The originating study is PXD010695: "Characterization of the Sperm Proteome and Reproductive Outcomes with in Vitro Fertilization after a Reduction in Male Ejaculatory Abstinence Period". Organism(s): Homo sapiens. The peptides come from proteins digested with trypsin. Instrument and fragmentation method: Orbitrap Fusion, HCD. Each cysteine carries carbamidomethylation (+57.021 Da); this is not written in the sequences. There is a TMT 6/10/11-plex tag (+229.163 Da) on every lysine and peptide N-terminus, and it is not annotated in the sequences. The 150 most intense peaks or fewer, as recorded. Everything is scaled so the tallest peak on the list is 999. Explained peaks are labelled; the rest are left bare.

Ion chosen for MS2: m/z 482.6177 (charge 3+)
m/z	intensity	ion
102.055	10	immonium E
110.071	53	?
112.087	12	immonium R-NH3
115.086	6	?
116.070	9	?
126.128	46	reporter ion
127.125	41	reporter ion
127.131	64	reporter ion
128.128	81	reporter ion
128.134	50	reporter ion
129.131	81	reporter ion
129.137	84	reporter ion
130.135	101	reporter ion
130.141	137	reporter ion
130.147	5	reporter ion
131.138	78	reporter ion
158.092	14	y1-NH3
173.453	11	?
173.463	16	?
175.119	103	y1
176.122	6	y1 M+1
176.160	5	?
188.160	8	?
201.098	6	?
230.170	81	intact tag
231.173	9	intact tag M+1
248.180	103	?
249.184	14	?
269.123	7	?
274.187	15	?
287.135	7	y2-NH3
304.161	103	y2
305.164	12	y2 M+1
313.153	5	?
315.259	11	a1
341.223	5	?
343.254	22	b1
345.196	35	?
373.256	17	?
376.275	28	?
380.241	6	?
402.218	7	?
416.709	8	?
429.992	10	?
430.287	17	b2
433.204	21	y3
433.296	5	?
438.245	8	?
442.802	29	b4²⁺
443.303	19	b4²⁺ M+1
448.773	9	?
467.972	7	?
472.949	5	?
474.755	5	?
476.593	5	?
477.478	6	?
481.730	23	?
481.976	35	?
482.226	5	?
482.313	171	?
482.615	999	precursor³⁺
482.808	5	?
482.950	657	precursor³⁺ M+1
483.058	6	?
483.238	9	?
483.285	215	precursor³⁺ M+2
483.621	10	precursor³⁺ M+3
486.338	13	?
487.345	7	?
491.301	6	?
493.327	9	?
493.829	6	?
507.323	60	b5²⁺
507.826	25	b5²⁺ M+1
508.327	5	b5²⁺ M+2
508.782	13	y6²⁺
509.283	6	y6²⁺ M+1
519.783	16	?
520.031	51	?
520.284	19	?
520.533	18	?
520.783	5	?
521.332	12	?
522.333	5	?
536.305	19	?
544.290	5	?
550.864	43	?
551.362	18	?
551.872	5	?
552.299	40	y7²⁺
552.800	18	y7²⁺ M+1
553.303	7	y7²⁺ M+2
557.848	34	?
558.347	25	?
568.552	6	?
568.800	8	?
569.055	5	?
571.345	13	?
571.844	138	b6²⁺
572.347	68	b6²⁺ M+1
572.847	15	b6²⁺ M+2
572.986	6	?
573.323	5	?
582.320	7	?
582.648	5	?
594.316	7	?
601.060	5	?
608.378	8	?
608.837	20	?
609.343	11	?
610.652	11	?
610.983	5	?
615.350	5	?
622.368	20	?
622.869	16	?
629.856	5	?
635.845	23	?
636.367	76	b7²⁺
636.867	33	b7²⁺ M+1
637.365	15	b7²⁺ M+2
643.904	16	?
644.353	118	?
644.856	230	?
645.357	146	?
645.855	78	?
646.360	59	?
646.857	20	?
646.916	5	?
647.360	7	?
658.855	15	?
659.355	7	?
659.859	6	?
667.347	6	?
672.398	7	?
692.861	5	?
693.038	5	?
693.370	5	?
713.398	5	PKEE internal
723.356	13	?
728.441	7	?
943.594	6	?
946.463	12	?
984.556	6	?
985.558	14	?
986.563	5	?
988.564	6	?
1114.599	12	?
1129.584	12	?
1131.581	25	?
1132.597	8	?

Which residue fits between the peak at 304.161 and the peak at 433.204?
Between the peaks lies a gap of 129.043, matching glutamate (E), for which the residue mass is 129.043.

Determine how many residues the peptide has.
8 amino acid residues.

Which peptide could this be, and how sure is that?
ISPKEEER (99%)

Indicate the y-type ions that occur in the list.
y1, y2, y3, y6 and y7.